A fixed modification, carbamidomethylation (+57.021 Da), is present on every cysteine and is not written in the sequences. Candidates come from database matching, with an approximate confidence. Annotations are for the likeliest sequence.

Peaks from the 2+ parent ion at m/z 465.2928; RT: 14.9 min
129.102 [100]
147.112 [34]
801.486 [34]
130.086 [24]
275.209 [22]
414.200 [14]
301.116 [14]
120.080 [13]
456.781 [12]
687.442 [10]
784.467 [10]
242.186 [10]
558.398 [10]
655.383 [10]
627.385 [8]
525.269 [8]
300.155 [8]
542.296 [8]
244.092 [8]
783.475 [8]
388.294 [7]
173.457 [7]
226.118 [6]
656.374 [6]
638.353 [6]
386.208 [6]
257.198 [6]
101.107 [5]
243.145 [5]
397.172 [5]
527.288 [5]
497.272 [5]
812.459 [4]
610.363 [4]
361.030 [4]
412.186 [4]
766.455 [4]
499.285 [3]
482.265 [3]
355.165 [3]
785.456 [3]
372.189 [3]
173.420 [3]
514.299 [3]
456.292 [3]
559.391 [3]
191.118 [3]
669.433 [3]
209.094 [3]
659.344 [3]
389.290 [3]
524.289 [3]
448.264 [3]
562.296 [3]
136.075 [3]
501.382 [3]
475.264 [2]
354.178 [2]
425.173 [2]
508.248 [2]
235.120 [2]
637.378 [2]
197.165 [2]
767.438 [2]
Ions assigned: {"y1 +K": 147.112, "y2 +K": 275.209, "y3 +L": 388.294, "y4 +L": 501.382, "y5 +G": 558.398, "y6 +E": 687.442, "y7 +N": 801.486, "b2 +KN": 243.145, "b3 +E": 372.189, "b5 +GL": 542.296, "b6 +L": 655.383, "b7 +K": 783.475, "y1-H2O": 129.102, "y1-NH3": 130.086, "y2-H2O": 257.198, "y6-H2O": 669.433, "y7-NH3": 784.467, "b2-NH3": 226.118, "b3-H2O": 354.178, "b3-NH3": 355.165, "b4-NH3": 412.186, "b5-H2O": 524.289, "b5-NH3": 525.269, "b6-NH3": 638.353, "b7-NH3": 766.455, "a1": 101.107, "a5": 514.299, "a6": 627.385, "p-H2O^2": 456.292, "p-NH3^2": 456.781, "internal LK": 242.186, "internal NE": 244.092, "internal EGL": 300.155, "internal NEG": 301.116, "internal NEGL": 414.200}
Candidate: KNEGLLKK (firm, 99%)
Formula: C41H76N12O12

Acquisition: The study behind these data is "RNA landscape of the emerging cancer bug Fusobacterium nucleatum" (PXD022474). Source species: Fusobacterium nucleatum subsp. nucleatum ATCC 23726. Conditions of this sample: strain: ATCC 23726. Digested with trypsin. Spectra were recorded on Orbitrap Fusion using HCD fragmentation.